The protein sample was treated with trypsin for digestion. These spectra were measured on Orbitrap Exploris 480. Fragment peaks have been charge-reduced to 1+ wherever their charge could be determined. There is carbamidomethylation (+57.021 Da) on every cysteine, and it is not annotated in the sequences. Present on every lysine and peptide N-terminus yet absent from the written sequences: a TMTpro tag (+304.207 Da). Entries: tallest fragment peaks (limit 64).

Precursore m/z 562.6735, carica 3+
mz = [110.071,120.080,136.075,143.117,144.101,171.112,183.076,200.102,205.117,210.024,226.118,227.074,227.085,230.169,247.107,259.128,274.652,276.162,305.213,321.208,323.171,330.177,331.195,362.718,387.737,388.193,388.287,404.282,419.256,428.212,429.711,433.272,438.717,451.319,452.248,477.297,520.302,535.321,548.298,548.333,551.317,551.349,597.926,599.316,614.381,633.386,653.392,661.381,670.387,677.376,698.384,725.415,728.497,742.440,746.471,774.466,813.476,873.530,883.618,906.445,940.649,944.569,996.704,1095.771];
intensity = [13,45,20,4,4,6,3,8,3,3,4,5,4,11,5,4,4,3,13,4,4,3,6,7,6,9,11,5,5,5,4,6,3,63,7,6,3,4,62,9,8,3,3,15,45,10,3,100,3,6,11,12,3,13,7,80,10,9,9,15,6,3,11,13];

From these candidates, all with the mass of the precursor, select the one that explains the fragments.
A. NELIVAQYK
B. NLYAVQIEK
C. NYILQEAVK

Answer: A
Matched b and y ions stand at 10 for A, 2 for B and 2 for C.

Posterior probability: 99%
Peaks accounted for: {"imm Y": 136.075, "int(VA-CO)": 143.117, "int(VA)": 171.112, "int(AQ)": 200.102, "intact tag": 305.213, "b1": 419.256, "y1": 451.319, "a2": 520.302, "b2": 548.298, "y2": 614.381, "a3": 633.386, "b3": 661.381, "y3-NH3": 725.415, "y3": 742.440, "a4": 746.471, "b4": 774.466, "y4": 813.476, "b5": 873.530, "b6": 944.569}